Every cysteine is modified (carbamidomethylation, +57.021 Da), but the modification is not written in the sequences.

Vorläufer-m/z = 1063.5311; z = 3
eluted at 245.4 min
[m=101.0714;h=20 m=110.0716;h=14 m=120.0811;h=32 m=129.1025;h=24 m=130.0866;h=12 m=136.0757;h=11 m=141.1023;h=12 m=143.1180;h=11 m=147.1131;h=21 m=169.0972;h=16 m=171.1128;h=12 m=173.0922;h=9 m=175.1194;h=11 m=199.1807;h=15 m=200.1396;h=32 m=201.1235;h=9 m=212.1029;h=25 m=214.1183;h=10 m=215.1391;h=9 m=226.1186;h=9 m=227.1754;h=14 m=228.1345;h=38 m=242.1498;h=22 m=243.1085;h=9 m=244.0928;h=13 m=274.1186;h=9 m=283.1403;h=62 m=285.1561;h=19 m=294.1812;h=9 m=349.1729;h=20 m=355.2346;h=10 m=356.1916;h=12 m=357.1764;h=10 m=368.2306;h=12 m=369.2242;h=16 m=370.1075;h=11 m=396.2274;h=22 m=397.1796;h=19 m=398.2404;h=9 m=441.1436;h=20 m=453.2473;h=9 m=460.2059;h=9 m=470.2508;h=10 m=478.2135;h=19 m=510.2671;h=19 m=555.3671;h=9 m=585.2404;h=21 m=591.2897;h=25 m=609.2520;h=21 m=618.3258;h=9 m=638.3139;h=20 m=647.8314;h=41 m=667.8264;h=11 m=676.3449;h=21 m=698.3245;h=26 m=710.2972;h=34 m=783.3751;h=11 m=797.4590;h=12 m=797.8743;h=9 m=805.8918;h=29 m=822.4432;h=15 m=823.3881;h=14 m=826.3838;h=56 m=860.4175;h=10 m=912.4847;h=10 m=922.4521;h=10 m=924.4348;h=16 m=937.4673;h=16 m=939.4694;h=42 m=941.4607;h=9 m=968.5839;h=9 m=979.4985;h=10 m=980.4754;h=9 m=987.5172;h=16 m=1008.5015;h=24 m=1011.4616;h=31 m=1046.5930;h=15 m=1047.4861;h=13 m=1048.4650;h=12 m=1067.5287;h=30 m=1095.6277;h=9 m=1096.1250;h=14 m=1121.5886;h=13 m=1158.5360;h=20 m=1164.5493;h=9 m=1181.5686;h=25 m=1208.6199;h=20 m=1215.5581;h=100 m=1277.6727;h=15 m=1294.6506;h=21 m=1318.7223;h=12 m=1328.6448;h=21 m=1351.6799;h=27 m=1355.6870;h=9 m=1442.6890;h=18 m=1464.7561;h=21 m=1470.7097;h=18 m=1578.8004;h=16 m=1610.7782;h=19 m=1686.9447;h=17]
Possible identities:
1) (carb)-FQEHLQLQNLGINPANIGFSTLTMESDK [0.99]
PTMs: carbamylation on the N-terminus
Monoisotopic mass: 3187.5608 Da
Share of listed intensity explained: 68%
Source protein: Clathrin heavy chain 1 (CLTC, Q00610)
Neutral mass: 3187.571 Da
Peak annotations:
1215.5581: y11
283.1403: internal NPA
826.3838: b6
939.4694: b7
647.8314: b10 2+
228.1345: internal NL
710.2972: y6
200.1396: internal NL-CO
120.0811: immonium F
1011.4616: y9
1067.5287: b8
805.8918: y15 2+
1351.6799: b11
698.3245: b5
1181.5686: b9
591.2897: b9 2+
212.1029: internal NP
129.1025: y1-H2O
396.2274: internal INPA
242.1498: internal LQ
585.2404: b4
1464.7561: b12
147.1131: y1
676.3449: b11 2+
609.2520: y5
1294.6506: b10
1328.6448: y12
349.1729: y3
101.0714: immonium Q
1158.5360: y10
478.2135: y4
1610.7782: y15
285.1561: internal NLG
1442.6890: y13
924.4348: y8
169.0972: internal PA
1578.8004: b13
987.5172: b17 2+
110.0716: immonium H
823.3881: y7
356.1916: internal LQN
141.1023: internal PA-CO
171.1128: internal LG
130.0866: y1-NH3
667.8264: b11-NH3 2+
143.1180: internal LG-CO
355.2346: internal LQL
922.4521: b7-NH3
243.1085: internal QN
1164.5493: b9-NH3
453.2473: internal PANIG
398.2404: internal NLGI
215.1391: internal TL
460.2059: y4-H2O

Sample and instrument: The sample analysed here came from Homo sapiens. Proteins were cut into peptides with trypsin. Acquired with HCD fragmentation.